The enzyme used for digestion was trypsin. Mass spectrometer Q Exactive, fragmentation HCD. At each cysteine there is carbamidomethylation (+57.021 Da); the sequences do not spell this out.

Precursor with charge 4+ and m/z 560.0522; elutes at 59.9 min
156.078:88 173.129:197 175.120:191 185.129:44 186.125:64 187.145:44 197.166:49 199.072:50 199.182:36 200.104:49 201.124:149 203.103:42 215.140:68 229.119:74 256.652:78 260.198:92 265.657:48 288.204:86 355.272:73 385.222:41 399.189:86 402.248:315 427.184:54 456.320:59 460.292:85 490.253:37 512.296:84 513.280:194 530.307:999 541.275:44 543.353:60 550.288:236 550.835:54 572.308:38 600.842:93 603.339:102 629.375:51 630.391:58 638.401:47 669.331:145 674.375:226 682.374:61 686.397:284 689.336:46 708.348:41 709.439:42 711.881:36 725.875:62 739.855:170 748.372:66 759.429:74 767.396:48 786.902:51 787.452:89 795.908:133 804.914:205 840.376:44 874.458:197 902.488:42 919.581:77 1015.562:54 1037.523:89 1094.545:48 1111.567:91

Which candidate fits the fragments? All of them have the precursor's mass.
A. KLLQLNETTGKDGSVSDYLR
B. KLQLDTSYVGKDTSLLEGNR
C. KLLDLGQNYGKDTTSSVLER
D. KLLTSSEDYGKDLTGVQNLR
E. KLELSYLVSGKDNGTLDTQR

D. Looking at matched b and y ions, we get 3 for A, 1 for B, 3 for C, 22 for D and 1 for E.

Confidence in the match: confident, 99%
Annotated peaks:
y1: 175.120
y2: 288.204
y3: 402.248
y4: 530.307
y4^2: 265.657
y5: 629.375
y6: 686.397
y7: 787.452
y9: 1015.562
y11^2: 600.842
y12^2: 682.374
b3: 355.272
b4: 456.320
b5: 543.353
b6: 630.391
b7: 759.429
b8: 874.458
b9: 1037.523
b10: 1094.545
b12^2: 669.331
b13^2: 725.875
b15^2: 804.914
y3-NH3: 385.222
y4-H2O: 512.296
y4-NH3: 513.280
b14-H2O^2: 767.396
b15-H2O^2: 795.908
int(GK): 186.125
int(LT-CO): 187.145
int(DL-CO): 201.124
int(LT): 215.140
int(DL): 229.119